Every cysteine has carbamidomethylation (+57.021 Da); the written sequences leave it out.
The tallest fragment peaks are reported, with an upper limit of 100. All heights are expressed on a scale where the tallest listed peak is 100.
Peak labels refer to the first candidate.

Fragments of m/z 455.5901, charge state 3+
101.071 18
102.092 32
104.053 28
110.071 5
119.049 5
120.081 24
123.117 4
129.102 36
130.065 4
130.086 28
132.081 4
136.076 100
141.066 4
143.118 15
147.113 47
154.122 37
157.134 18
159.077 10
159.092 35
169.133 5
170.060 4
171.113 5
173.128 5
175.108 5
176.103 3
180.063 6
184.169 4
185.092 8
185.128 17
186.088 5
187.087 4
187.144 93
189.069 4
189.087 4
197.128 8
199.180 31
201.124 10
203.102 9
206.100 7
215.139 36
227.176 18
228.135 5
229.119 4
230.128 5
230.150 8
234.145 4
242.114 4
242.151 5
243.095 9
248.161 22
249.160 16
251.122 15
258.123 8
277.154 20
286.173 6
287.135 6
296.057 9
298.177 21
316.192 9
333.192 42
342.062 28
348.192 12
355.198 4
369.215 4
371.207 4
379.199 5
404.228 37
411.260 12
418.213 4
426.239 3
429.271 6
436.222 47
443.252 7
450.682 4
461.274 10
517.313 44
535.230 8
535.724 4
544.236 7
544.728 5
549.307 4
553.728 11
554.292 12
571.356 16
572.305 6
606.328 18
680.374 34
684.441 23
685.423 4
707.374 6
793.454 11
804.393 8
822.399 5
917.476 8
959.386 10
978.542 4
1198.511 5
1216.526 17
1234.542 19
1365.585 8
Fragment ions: 147.113 [y1]; 333.192 [y2]; 404.228 [y3]; 517.313 [y4]; 680.374 [y5]; 793.454 [y6]; 978.542 [y8]; 185.128 [b2]; 286.173 [b3]; 572.305 [b6]; 129.102 [y1-H2O]; 130.086 [y1-NH3]; 369.215 [b4-H2O]; 426.239 [b5-H2O]; 554.292 [b6-H2O]; 157.134 [a2]; 287.135 [internal-TGQ]; 348.192 [internal-YLA]; 371.207 [internal-LAW]; 461.274 [internal-LYLA]; 101.071 [imm Q]; 136.076 [imm Y]; 159.092 [imm W]
Top hit: LATTGQLYLAWK (99%)
Modified residues: none
Monoisotopic mass: 1363.7500 Da
Mass error: -1.1 ppm
Explained intensity: 37%
Cleavages seen: 9 of 11
Observed mass: 1363.748 Da
Further peaks fit a co-eluting peptide: TLTLIDTGIGMTK (3+, m/z 455.25): 215.139 [b2]; 248.161 [y2]; 379.199 [y3]; 429.271 [b4]; 436.222 [y4]; 549.307 [y5]; 606.328 [y6]; 707.374 [y7]; 822.399 [y8]

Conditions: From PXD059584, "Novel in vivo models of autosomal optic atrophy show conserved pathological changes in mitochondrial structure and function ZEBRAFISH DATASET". The sample was obtained from Danio rerio. Experimental condition: material: larval heads. Digestion enzyme: trypsin. Measurements were performed with Q Exactive as the instrument. Peaks come from MaxQuant's processed lists, in which most multiply charged fragments are given as 1+.